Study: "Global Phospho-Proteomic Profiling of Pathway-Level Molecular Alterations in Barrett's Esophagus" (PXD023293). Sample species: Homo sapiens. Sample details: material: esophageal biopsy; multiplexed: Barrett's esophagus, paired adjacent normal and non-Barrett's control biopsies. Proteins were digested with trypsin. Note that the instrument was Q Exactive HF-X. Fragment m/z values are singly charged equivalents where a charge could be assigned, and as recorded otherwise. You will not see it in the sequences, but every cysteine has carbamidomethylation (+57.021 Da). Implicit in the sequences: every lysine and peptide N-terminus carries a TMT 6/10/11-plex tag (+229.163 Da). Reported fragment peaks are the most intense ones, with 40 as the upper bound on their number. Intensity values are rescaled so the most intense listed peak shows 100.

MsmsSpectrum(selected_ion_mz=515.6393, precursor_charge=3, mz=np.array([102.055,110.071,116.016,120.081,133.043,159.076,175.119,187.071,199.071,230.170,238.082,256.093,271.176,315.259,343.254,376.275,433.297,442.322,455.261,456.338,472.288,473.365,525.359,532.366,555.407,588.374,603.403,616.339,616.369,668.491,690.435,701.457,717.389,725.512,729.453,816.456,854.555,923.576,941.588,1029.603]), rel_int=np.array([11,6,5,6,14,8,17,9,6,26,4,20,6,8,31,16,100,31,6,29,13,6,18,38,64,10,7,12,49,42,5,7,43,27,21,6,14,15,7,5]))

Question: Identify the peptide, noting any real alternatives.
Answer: LICLVTGSPSIR - 99%

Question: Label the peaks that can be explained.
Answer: 175.119 y1 +R; 472.288 y4 +PSI; 616.339 y6 +GS; 717.389 y7 +T; 816.456 y8 +V; 343.254 b1 +L; 456.338 b2 +I; 616.369 b3 +C; 729.453 b4 +L; 271.176 y2-17; 455.261 y4-17; 315.259 a1; 588.374 a3; 701.457 a4; 133.043 immonium C(cam); 230.170 tag ion

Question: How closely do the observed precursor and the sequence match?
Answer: The expected m/z is 515.6392, making the error +0.1 ppm.

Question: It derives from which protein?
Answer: Aspartate--tRNA ligase, mitochondrial (DARS2, Q6PI48), residues 588 to 599.

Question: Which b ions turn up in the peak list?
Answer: b1, b2, b3 and b4.